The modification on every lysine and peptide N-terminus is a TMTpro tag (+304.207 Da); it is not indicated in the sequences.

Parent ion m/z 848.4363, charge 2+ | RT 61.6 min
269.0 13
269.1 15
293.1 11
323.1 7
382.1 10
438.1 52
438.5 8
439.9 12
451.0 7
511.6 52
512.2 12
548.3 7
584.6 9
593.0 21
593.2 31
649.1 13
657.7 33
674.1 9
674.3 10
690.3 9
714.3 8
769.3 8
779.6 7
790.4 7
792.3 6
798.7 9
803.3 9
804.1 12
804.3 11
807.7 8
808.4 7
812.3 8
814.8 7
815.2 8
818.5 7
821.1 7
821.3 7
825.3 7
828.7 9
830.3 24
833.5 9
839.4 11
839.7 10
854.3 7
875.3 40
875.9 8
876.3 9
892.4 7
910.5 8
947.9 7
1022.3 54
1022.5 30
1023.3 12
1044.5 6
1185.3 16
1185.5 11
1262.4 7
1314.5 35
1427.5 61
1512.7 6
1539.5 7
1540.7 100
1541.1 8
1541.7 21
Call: EQQNAFYEILH, 99%
Mods: only the fixed ones
Molecular formula: C71[13C]7H115N17[15N]2O23
Cleavages seen: 9 of 10
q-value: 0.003
Protein: Immunoglobulin G-binding protein A (spa, P38507)
Organism: Staphylococcus aureus
Order taken from the database: none
Explained peaks: 1540.7 -> b10, 1427.5 -> b9, 1022.3 -> b6, 875.3 -> b5, 1314.5 -> b8, 1185.3 -> b7, 269.1 -> y2, 804.1 -> b4, 839.4 -> precursor-H2O^2+, 382.1 -> y3, 674.3 -> y5, 803.3 -> y6-H2O, 690.3 -> b3, 1262.4 -> y10, 821.3 -> y6, 892.4 -> y7, 1512.7 -> a10

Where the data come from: Species sampled: Homo sapiens. Sample details: material: pluripotent stem cell chromatin; extract: anti-PCGF3+5 chromatin immunoprecipitation (RIME). The protease used was trypsin. Spectra from Orbitrap Fusion Lumos, fragmentation method CID. Fragments were measured at unit resolution, so match them within 0.5 m/z.